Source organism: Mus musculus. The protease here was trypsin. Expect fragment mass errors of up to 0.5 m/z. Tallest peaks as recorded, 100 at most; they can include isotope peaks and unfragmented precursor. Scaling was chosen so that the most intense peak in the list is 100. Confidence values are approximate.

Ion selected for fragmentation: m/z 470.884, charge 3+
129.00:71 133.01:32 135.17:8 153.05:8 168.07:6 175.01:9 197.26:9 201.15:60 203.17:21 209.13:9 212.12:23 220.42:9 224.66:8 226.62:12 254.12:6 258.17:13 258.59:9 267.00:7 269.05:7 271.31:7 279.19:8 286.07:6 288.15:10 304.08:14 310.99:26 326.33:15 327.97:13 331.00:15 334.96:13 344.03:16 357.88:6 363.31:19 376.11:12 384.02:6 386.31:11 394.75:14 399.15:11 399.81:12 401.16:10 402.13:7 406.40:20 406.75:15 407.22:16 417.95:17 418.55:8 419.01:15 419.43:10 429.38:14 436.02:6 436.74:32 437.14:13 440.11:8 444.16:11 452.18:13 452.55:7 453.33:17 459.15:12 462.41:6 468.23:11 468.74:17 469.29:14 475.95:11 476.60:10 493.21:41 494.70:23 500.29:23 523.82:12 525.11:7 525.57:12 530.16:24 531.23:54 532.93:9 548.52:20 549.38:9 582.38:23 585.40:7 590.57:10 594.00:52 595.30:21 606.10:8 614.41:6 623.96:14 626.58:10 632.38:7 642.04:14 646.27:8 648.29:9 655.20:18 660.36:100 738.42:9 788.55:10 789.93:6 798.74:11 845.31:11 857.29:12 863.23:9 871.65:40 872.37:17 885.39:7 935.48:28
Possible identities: {"C(+57.02)SDIM(+15.99)KEINER": "very strong"}
PTMs: carbamidomethylation on C1 and oxidation on M5
Molecular formula: C55H95N17O22S2
Theoretical neutral mass: 1409.6279 Da
Intensity explained: 21%
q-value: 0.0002
Protein: Complement component C8 beta chain (C8b, Q8BH35)
Residues the ladder does not order: C1-S2, I8-N9
Fragment ions: 133.01 a1, 175.01 y1, 304.08 y2, 331.00 y5++, 376.11 b6++, 394.75 y6++, 468.23 y7++, 525.11 y8++, 531.23 y4, 582.38 y9++, 660.36 y5, 788.55 y6, 935.48 y7